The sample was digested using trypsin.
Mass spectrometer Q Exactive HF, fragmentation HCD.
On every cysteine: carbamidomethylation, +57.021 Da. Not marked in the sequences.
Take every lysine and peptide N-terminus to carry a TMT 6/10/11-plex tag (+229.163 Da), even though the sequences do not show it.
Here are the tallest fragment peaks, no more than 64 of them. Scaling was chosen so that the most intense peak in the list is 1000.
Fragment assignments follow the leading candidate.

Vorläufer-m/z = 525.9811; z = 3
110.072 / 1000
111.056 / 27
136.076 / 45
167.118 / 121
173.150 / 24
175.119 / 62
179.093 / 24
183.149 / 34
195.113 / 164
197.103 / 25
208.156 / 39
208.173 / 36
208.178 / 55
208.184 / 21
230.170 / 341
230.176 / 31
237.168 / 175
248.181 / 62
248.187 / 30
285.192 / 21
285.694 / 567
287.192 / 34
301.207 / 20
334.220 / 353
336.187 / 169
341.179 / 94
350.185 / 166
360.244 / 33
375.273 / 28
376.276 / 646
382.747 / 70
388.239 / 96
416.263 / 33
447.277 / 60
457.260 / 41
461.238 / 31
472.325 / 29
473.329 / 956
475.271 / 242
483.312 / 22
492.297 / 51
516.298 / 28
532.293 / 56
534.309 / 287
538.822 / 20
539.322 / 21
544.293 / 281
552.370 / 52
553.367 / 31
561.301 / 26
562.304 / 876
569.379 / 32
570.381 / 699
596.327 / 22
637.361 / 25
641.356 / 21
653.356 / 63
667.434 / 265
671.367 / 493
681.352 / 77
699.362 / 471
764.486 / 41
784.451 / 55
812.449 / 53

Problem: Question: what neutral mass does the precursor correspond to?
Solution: Using (m/z − 1.00728) × 3, the mass is 1574.921 Da.

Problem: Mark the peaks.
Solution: 376.276 is y1 +K, 473.329 is y2 +P, 237.168 is y2 2+, 570.381 is y3 +P, 285.694 is y3 2+, 667.434 is y4 +P, 334.220 is y4 2+, 764.486 is y5 +P, 382.747 is y5 2+, 287.192 is b1 +G, 388.239 is b2 +T, 475.271 is b3 +S, 562.304 is b4 +S, 699.362 is b5 +H, 350.185 is b5 2+, 812.449 is b6 +L, 552.370 is y3-H2O, 457.260 is b3-H2O, 544.293 is b4-H2O, 681.352 is b5-H2O, 341.179 is b5-H2O 2+, 360.244 is a2, 447.277 is a3, 534.309 is a4, 671.367 is a5, 784.451 is a6, 167.118 is PP-CO internal, 195.113 is PP internal, 110.072 is immonium H, 230.170 is whole tag

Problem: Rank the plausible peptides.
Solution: GTSSHLPPPPK (99%)

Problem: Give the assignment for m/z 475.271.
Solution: The peak at m/z 475.271 is the ion b3, which here means the first 3 residues (GTS), charge 1+.

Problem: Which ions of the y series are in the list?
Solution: y1, y2, y3, y4 and y5.

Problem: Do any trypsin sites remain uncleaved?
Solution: No, none.

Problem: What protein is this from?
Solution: Protein PRRC2C (PRRC2C, Q9Y520), residues 401 to 411.